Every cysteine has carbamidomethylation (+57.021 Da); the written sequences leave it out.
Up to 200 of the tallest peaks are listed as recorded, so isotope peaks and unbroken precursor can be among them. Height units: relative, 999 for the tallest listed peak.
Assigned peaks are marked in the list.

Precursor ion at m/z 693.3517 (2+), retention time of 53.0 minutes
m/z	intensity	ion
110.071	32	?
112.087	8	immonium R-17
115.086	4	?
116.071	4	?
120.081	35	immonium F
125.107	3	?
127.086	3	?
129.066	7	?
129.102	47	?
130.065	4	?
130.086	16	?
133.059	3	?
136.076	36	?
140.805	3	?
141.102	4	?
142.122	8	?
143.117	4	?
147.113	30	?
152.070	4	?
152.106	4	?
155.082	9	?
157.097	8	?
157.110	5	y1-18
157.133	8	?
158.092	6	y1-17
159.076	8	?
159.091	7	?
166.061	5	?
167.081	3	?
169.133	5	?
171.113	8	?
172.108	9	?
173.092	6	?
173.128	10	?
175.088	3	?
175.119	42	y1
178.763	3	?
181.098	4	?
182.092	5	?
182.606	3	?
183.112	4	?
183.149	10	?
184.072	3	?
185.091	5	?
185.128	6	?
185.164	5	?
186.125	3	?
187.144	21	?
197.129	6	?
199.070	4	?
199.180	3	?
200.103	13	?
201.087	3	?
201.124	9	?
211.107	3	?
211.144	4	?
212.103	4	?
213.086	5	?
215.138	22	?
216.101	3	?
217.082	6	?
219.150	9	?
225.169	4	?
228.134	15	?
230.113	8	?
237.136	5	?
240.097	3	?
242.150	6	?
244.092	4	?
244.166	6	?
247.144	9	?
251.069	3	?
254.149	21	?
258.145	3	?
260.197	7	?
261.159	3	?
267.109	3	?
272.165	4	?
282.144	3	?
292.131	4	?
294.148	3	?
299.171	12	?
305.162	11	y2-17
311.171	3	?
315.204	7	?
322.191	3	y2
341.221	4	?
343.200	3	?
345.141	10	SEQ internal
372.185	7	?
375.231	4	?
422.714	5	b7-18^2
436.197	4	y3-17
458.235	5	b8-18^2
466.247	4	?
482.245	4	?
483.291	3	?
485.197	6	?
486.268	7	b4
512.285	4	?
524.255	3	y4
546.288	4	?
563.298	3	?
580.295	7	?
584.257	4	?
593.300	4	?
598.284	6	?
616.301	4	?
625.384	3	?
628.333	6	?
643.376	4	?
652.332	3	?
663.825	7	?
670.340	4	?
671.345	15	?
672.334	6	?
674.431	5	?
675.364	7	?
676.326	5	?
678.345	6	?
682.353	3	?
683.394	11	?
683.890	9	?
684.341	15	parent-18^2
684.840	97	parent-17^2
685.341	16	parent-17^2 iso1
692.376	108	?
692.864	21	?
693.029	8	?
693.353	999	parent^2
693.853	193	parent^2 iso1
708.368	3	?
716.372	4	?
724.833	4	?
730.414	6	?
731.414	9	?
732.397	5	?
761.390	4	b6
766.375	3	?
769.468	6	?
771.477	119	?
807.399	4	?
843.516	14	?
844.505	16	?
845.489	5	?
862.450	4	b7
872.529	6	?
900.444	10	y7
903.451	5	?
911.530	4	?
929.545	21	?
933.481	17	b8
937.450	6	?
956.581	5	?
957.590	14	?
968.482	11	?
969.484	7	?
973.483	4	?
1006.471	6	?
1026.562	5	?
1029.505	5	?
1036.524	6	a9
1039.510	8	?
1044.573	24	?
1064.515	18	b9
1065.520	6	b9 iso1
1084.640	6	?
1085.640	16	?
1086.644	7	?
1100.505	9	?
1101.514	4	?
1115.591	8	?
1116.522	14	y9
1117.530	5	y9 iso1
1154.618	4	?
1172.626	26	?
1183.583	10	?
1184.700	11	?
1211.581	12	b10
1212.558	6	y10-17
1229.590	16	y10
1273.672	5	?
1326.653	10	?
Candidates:
1. RISEQFTAMFR	firm, 99%
Monoisotopic mass: 1384.6922 Da
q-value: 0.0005
Neutral mass: 1384.689 Da
Probable co-eluting peptide: LTGADGTPPGFLLK (2+, m/z 693.89): y1 = 147.113, b2 = 215.138, y2 = 260.197, b4 = 343.200, y7 = 771.477, y8 = 872.529, y9 = 929.545, y10 = 1044.573, y12 = 1172.626, y13 = 1273.672

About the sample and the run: Species in the dataset: Homo sapiens and Mus musculus. Digestion was done with trypsin. For these spectra the fragmentation method was HCD.